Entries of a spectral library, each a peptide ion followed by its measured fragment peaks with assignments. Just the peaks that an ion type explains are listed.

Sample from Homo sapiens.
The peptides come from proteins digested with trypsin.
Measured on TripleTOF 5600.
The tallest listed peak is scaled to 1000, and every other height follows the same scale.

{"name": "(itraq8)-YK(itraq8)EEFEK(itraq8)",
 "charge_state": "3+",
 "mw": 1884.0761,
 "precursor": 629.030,
 "peaks": {"1434.766": [246, "b6"], "1029.628": [143, "b3"], "985.523": [229, "y5"], "967.490": [154, "y5-18"], "838.449": [171, "y4-18"], "727.436": [396, "y3"], "709.414": [229, "y6(2+)"], "700.409": [114, "y6-18(2+)"], "580.354": [172, "y2"], "579.834": [371, "b4(2+)"], "562.358": [172, "y2-18"], "468.278": [857, "b1"], "451.320": [1000, "y1"], "450.794": [200, "b2(2+)"], "440.284": [230, "a1"], "136.076": [229, "immonium Y"]}}
Probability correct: 99%

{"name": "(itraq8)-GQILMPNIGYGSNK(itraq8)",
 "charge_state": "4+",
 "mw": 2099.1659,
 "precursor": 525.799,
 "peaks": {"1042.596": [63, "y7"], "929.510": [176, "y6"], "847.501": [63, "b5"], "716.464": [339, "b4"], "709.425": [113, "y4"], "603.379": [672, "b3"], "575.379": [119, "a3"], "565.354": [117, "y2"], "490.293": [1000, "b2"], "462.294": [125, "a2"], "451.320": [655, "y1"], "362.232": [329, "b1"], "305.213": [153, "whole tag"], "136.077": [688, "immonium Y"]}}
Probability correct: 99%

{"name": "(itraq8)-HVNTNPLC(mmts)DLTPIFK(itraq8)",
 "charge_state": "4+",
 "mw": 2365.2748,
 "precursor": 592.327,
 "peaks": {"1344.631": [411, "b9"], "870.474": [604, "b5"], "828.411": [71, "b12(2+)"], "808.521": [542, "y4"], "598.382": [875, "y2"], "541.334": [142, "b2"], "484.270": [284, "b6(2+)"], "475.167": [319, "int PLC(mmts)D"], "451.319": [1000, "y1"], "442.266": [319, "b1"]}}
Probability correct: 99%

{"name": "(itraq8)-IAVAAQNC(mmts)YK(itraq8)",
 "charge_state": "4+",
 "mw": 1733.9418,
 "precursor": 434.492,
 "peaks": {"858.541": [38, "b6"], "763.364": [44, "y3"], "730.462": [40, "b5"], "659.433": [69, "b4"], "614.378": [270, "y2"], "588.400": [500, "b3"], "560.405": [49, "a3"], "489.333": [844, "b2"], "461.342": [63, "a2"], "451.314": [1000, "y1"], "418.294": [595, "b1"], "390.299": [104, "a1"], "314.146": [32, "int AQN"], "305.211": [262, "whole tag"], "242.151": [80, "int AVA"], "171.113": [100, "int AV"], "143.083": [71, "int AA"], "136.076": [644, "immonium Y"], "101.072": [54, "immonium Q"]}}
Probability correct: 99%

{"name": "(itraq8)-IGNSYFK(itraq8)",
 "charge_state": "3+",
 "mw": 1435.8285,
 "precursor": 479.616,
 "peaks": {"839.460": [133, "b5"], "822.444": [41, "b5-17"], "676.384": [479, "b4"], "658.379": [236, "b4-18"], "598.387": [73, "y2"], "589.361": [481, "b3"], "561.365": [73, "a3"], "475.315": [243, "b2"], "451.314": [729, "y1"], "418.293": [485, "b1"], "390.297": [80, "a1"], "305.212": [293, "whole tag"], "172.071": [40, "int GN"], "136.076": [1000, "immonium Y"]}}
Probability correct: 99%